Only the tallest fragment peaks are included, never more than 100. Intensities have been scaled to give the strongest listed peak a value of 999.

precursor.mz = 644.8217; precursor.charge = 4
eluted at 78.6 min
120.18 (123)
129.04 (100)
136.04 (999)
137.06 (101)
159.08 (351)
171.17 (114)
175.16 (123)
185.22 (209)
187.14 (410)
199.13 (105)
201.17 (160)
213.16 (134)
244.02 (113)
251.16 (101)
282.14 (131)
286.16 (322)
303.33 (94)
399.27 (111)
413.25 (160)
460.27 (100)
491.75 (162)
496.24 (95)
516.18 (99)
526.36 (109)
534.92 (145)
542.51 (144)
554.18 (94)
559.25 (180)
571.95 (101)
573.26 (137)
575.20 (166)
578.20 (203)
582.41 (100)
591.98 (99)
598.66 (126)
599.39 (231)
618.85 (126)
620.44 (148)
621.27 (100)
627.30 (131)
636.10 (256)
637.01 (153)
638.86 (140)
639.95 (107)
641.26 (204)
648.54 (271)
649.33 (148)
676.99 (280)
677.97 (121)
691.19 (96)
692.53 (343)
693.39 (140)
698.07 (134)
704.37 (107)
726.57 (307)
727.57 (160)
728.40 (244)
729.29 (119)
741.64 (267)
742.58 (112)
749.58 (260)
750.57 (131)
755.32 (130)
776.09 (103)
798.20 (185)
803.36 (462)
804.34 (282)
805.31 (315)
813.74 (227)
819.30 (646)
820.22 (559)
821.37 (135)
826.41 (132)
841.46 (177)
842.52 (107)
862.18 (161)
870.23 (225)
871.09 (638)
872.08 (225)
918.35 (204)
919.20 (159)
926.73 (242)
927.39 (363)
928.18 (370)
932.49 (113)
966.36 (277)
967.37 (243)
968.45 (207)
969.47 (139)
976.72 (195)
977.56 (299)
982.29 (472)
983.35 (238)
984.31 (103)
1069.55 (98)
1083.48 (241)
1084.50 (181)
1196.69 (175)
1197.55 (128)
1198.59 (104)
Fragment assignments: [(129.04, "a1 or y1-H2O"), (136.04, "imm(Y)"), (201.17, "b3++"), (286.16, "b2-H2O"), (413.25, "y3"), (491.75, "b8++"), (526.36, "y4"), (575.20, "b5"), (591.98, "b10++"), (641.26, "b11++"), (648.54, "y11++"), (698.07, "y12++"), (704.37, "b6"), (728.40, "y6"), (729.29, "y6 M+1"), (741.64, "y13++"), (798.20, "y14++"), (819.30, "b7"), (841.46, "y7"), (842.52, "y7 M+1"), (928.18, "y16-H2O++"), (976.72, "b17++"), (982.29, "b8"), (983.35, "b8 M+1"), (1083.48, "y9"), (1084.50, "y9 M+1"), (1196.69, "y10"), (1197.55, "y10 M+1")]
Likeliest peptide: RM[Oxidation]PCAEDYLSVVLNQLCVLHEK (probable); RMP[Oxidation]CAEDYLSVVLNQLCVLHEK (outside chance)
Positional isomers that this scan does not fully resolve.
Modified residues: oxidation on M2; Formula: C111H182N30O34S3; Explained intensity: 33%; Bonds covered: 15 of 21; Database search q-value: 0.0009

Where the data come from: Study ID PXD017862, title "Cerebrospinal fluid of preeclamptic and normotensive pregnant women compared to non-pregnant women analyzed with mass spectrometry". Sample: Homo sapiens. Sample details: material: cerebrospinal fluid; clinical group: non-pregnant. Digest: trypsin. Instrument: Orbitrap Fusion Lumos (fragmentation by HCD). Fragments were measured at unit resolution, so match them within 0.5 m/z.